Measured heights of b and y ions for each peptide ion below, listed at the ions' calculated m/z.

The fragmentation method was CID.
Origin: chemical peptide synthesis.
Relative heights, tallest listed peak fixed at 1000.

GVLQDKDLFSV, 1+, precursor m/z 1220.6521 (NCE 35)
- 513.267,50 b5
- 641.362,90 b6
- 708.393,130 y6
- 756.389,210 b7
- 823.420,100 y7
- 869.473,450 b8
- 951.478,40 y8
- 1016.541,1000 b9
- 1064.562,120 y9
- 1103.573,400 b10

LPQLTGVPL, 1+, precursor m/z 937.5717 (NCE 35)
- 339.203,50 b3
- 452.287,10 b4
- 553.334,20 b5
- 610.356,40 b6
- 709.424,1000 b7
- 727.435,40 y7
- 806.477,120 b8
- 824.488,30 y8

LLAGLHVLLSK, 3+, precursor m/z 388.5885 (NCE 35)
- 227.175,160 b2
- 348.724,20 y6^2
- 433.777,60 y8^2
- 460.313,20 y4
- 469.295,1000 y9^2
- 525.837,150 y10^2

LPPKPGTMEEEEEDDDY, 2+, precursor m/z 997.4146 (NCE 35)
- 436.292,38 b4
- 669.816,38 b12^2
- 734.337,77 b13^2
- 785.247,77 y6
- 791.851,308 b14^2
- 822.454,38 b8
- 849.364,423 b15^2
- 892.346,385 y15^2
- 906.878,1000 b16^2
- 914.290,38 y7
- 940.873,1000 y16^2
- 951.497,154 b9
- 1080.539,154 b10
- 1209.582,192 b11
- 1338.625,192 b12
- 1467.667,115 b13
- 1558.537,308 y13
- 1783.685,269 y15

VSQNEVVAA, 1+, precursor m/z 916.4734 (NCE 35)
- 429.209,20 b4
- 558.252,130 b5
- 657.320,430 b6
- 730.373,30 y7
- 756.389,910 b7
- 827.426,1000 b8

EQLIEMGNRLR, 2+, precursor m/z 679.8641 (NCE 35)
- 258.108,125 b2
- 288.203,83 y2
- 371.193,167 b3
- 373.708,458 y6^2
- 438.229,167 y7^2
- 484.277,83 b4
- 494.771,125 y8^2
- 551.313,208 y9^2
- 613.319,83 b5
- 615.369,1000 y5
- 746.409,417 y6
- 875.452,167 y7
- 988.536,83 y8
- 1071.525,208 b9
- 1101.620,42 y9
- 1184.609,292 b10

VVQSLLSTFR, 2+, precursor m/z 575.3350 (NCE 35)
- 175.119,20 y1
- 322.187,180 y2
- 327.203,140 b3
- 414.235,80 b4
- 423.235,340 y3
- 476.267,20 y8^2
- 510.267,1000 y4
- 525.801,20 y9^2
- 527.319,310 b5
- 623.351,750 y5
- 640.403,610 b6
- 727.435,180 b7
- 736.435,260 y6
- 823.467,640 y7
- 828.483,50 b8
- 975.551,20 b9

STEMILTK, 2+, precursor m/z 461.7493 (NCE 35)
- 147.113,40 y1
- 189.087,290 b2
- 248.160,130 y2
- 318.130,60 b3
- 361.245,170 y3
- 367.709,40 y6^2
- 418.233,100 y7^2
- 449.170,90 b4
- 474.329,110 y4
- 562.254,100 b5
- 605.369,300 y5
- 675.338,80 b6
- 734.412,1000 y6
- 776.386,90 b7

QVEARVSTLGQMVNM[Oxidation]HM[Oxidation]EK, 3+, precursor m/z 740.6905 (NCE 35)
- 228.134,43 b2
- 276.155,87 y2
- 342.195,87 b6^2
- 354.146,43 y5^2
- 357.177,87 b3
- 385.711,87 b7^2
- 411.168,174 y6^2
- 423.191,261 y3
- 428.214,130 b4
- 460.702,261 y7^2
- 492.777,43 b9^2
- 521.288,174 b10^2
- 526.222,348 y8^2
- 560.250,478 y4
- 584.315,43 b5
- 585.317,435 b11^2
- 590.251,174 y9^2
- 618.762,304 y10^2
- 650.838,261 b12^2
- 675.304,304 y11^2
- 683.383,261 b6
- 700.372,130 b13^2
- 707.285,783 y5
- 725.828,217 y12^2
- 757.393,435 b14^2
- 769.344,130 y13^2
- 770.416,174 b7
- 818.878,130 y14^2
- 821.328,1000 y6
- 830.911,130 b15^2
- 871.463,174 b8
- 896.929,130 y15^2
- 899.440,304 b16^2
- 920.396,696 y7
- 932.447,348 y16^2
- 972.958,174 b17^2
- 984.547,261 b9
- 996.969,783 y17^2
- 1037.479,391 b18^2
- 1041.569,174 b10
- 1046.503,130 y18^2
- 1051.437,478 y8
- 1169.627,217 b11
- 1179.495,43 y9
- 1236.517,130 y10
- 1300.668,87 b12
- 1399.736,43 b13

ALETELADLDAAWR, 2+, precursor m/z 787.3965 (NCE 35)
- 314.171,30 b3
- 361.198,390 y2
- 415.219,50 b4
- 432.235,300 y3
- 503.272,380 y4
- 544.261,190 b5
- 618.299,730 y5
- 630.815,20 y11^2
- 657.345,320 b6
- 695.336,100 y12^2
- 728.383,400 b7
- 731.383,320 y6
- 751.878,10 y13^2
- 843.409,200 b8
- 846.410,1000 y7
- 917.448,950 y8
- 956.494,400 b9
- 1030.532,640 y9
- 1071.520,250 b10
- 1142.558,210 b11
- 1159.574,130 y10
- 1213.595,320 b12
- 1260.622,140 y11
- 1389.664,30 y12
- 1399.674,140 b13

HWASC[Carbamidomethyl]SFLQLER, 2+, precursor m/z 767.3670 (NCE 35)
- 304.162,20 y2
- 324.146,350 b2
- 395.183,30 b3
- 417.246,50 y3
- 482.215,20 b4
- 545.304,80 y4
- 570.279,20 y9^2
- 642.245,40 b5
- 658.388,70 y5
- 698.838,220 y11^2
- 729.277,20 b6
- 805.457,60 y6
- 876.346,30 b7
- 892.489,100 y7
- 989.430,50 b8
- 1052.519,110 y8
- 1117.488,50 b9
- 1139.551,380 y9
- 1210.589,1000 y10
- 1230.572,30 b10
- 1359.615,60 b11
- 1396.668,150 y11

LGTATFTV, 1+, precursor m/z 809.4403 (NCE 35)
- 343.198,69 b4
- 366.202,34 y3
- 444.245,241 b5
- 467.250,207 y4
- 538.287,103 y5
- 591.314,1000 b6
- 639.335,207 y6
- 692.361,655 b7
- 696.356,34 y7

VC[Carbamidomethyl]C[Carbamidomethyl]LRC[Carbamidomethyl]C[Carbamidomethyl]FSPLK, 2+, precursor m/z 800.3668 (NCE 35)
- 260.197,60 y2
- 357.250,410 y3
- 420.137,40 b3
- 444.282,170 y4
- 505.195,10 b7^2
- 533.221,20 b4
- 578.730,20 b8^2
- 590.802,30 y9^2
- 591.350,80 y5
- 622.246,70 b9^2
- 670.817,260 y10^2
- 689.322,140 b5
- 727.314,80 b11^2
- 751.381,260 y6
- 849.353,60 b6
- 911.411,120 y7
- 1009.383,100 b7
- 1067.512,100 y8
- 1156.452,350 b8
- 1180.597,50 y9
- 1243.484,1000 b9
- 1340.627,80 y10
- 1453.621,280 b11